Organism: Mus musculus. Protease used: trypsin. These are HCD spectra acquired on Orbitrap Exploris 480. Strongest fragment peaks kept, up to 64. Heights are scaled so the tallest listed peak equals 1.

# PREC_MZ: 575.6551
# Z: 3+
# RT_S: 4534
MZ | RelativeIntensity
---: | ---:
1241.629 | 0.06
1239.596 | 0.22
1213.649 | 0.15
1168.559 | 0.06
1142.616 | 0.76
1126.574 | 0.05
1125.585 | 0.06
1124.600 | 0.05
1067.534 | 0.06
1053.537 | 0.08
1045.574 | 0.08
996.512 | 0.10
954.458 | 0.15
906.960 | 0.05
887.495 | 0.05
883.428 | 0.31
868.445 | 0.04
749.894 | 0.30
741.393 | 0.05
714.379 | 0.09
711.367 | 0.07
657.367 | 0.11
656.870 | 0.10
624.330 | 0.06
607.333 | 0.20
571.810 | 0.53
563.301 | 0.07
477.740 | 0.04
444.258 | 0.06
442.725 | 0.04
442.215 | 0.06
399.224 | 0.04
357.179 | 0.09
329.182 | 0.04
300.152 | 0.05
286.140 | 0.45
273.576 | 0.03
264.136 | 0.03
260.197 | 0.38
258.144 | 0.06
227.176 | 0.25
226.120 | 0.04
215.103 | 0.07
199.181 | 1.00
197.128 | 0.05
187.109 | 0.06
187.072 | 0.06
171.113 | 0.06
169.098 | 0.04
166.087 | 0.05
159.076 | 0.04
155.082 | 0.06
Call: LIADVAPSAIRENDIK (prob. 99%)
Mods: none
Molecular formula: C75H129N21O25
Calculated monoisotopic mass: 1723.9468 Da
Mass error: -2.0 ppm
Precursor neutral mass: 1723.943 Da
Residues the ladder does not order: S8-A9, I10-D14, I15-K16
Fragment ions:
mz,ion
159.076,SA internal
169.098,AP internal
171.113,VA internal
187.072,AD internal
187.109,DV-CO internal
199.181,a2
215.103,DV internal
227.176,b2
260.197,y2
286.140,ADV internal
357.179,ADVA internal
399.224,IADV internal
444.258,y7(2+)
563.301,y10-NH3(2+)
571.810,y10(2+)
607.333,y11(2+)
656.870,y12(2+)
657.367,y12(2+) 13C
714.379,y13(2+)
741.393,y14-NH3(2+)
749.894,y14(2+)
887.495,y7
1045.574,y9
1124.600,y10-H2O
1125.585,y10-NH3
1142.616,y10
1213.649,y11